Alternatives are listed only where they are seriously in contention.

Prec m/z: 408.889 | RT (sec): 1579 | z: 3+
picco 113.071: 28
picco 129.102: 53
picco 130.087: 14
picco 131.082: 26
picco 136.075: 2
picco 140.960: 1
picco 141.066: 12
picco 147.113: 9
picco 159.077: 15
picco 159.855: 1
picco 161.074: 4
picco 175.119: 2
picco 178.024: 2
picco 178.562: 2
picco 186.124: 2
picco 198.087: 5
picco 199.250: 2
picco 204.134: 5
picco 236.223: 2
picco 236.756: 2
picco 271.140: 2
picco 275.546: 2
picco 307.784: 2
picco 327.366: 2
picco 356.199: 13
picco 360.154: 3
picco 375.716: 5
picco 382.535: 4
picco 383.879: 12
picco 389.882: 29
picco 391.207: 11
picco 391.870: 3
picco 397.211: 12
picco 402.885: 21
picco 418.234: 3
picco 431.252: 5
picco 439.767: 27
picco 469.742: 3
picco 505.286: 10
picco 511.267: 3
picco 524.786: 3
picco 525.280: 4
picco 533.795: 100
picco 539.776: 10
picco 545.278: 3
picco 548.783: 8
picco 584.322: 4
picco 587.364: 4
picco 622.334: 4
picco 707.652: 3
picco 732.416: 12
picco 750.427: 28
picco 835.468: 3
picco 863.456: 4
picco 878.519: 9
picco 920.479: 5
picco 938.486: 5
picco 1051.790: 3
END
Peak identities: 147.113 = y1 | 204.134 = y2 | 587.364 = y5 | 750.427 = y6 | 375.716 = y6++ | 878.519 = y7 | 439.767 = y7++ | 505.286 = y8++ | 533.795 = y9++ | 356.199 = y9+++ | 584.322 = y10++ | 389.882 = y10+++ | 159.077 = b2 | 511.267 = b9++ | 539.776 = b10++ | 129.102 = y1-H2O | 130.087 = y1-NH3 | 186.124 = y2-H2O | 431.252 = y7-NH3++ | 525.280 = y9-NH3++ | 141.066 = b2-H2O | 198.087 = b3-H2O | 131.082 = a2 | 402.885 = parent-H2O+++ | 136.075 = immonium Y
Top candidate: GTGMKYRNLGK, very strong
Formula: C52H89N17O15S | Theoretical neutral mass: 1223.6445 Da | Backbone bonds with an ion: 8 of 10 | Source protein: Voltage-gated potassium channel subunit beta-3 (KCNAB3, O43448) | Protein positions: 75-85 | Protein's organism: Homo sapiens

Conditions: This one is from Homo sapiens. The peptides come from proteins digested with trypsin. Spectra were acquired by HCD fragmentation.